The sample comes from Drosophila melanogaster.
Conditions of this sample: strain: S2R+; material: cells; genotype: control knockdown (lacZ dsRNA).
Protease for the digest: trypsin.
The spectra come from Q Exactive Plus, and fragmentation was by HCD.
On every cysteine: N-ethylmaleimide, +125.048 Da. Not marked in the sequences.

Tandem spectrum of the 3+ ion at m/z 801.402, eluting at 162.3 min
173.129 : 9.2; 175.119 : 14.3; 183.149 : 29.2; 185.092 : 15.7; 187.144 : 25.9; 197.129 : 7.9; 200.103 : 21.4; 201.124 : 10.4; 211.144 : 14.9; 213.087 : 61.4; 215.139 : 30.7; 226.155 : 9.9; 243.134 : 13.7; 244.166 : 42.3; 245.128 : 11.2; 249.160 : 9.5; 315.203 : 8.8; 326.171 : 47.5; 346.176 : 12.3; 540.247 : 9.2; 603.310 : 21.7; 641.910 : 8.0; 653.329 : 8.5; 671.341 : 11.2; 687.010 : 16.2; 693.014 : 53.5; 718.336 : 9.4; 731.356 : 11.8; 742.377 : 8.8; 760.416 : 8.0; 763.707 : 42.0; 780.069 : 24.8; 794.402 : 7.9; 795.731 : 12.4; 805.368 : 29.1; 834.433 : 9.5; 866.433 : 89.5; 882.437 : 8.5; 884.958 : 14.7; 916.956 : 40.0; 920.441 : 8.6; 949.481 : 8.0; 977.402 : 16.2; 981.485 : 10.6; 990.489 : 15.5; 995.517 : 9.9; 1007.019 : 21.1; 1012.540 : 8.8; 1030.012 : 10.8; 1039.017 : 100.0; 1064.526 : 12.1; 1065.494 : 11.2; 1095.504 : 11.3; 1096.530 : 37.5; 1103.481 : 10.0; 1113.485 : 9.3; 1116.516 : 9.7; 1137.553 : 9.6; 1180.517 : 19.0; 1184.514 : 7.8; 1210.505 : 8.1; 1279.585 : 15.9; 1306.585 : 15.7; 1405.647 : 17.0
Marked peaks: {"244.166": "y2 +PK", "315.203": "y3 +A", "603.310": "y6 +SSN", "718.336": "y7 +D", "805.368": "y8 +S", "1065.494": "y10 +M(+15.99)L", "1180.517": "y11 +D", "1279.585": "y12 +V", "866.433": "y16++", "916.956": "y17++ +T", "990.489": "y18++ +F", "1039.017": "y19++ +P", "693.014": "y19+++", "1096.530": "y20++ +D", "731.356": "y20+++", "763.707": "y21+++ +P", "211.144": "b2 +LP", "326.171": "b3 +D", "671.341": "b6 +PFT", "882.437": "b8 +PN", "995.517": "b9 +L", "226.155": "y2-H2O", "1116.516": "y11-CH4SO", "834.433": "y16-CH4SO++", "884.958": "y17-CH4SO++", "981.485": "y18-H2O++", "1007.019": "y19-CH4SO++", "1030.012": "y19-H2O++", "1064.526": "y20-CH4SO++", "653.329": "b6-H2O", "183.149": "a2", "780.069": "precursor-CH4SO+++", "795.731": "precursor-NH3+++", "173.129": "internal LS-CO", "185.092": "internal PD-CO", "201.124": "internal LS", "213.087": "internal PD", "245.128": "internal PF", "346.176": "internal PFT"}
Candidate peptides:
- LPDPFTPNLKVDM(+15.99)LSDSSNAPK | confident, 99%
PTMs: oxidation on M13
Calculated mass: 2401.1835 Da
Measured neutral mass: 2401.184 Da